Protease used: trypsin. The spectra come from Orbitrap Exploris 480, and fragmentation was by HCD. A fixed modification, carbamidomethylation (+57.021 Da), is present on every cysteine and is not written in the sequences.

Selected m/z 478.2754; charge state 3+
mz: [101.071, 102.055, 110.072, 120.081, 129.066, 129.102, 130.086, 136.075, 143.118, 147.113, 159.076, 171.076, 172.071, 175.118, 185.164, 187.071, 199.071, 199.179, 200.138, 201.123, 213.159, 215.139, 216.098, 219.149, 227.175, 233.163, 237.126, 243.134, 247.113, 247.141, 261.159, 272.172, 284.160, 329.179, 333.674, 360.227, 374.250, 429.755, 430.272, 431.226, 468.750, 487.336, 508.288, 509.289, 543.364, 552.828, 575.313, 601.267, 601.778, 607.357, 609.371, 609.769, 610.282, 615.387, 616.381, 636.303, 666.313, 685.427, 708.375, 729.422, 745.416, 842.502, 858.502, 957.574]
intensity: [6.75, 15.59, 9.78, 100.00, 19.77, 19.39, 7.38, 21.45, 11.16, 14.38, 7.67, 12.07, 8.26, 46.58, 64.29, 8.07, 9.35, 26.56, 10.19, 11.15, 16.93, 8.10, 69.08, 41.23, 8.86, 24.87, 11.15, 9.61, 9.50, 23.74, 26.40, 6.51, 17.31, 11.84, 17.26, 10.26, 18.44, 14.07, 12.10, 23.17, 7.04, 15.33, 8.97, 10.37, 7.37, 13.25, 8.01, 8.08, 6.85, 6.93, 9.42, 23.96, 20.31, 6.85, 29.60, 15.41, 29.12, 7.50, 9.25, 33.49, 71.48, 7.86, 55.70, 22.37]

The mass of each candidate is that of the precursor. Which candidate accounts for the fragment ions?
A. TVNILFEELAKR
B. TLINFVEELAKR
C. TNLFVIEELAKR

Candidate C. The b and y ion matches total 6 for A, 6 for B and 13 for C.

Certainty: secure, 99%
Marked peaks: 102.06 immonium E, 120.08 immonium F, 175.12 y1, 199.07 b2-NH3, 216.10 b2, 329.18 b3, 360.23 int LFV, 374.25 y3, 429.76 y7^2+, 487.34 y4, 552.83 y9^2+, 575.31 b5, 609.37 y10^2+, 616.38 y5, 745.42 y6, 858.50 y7, 957.57 y8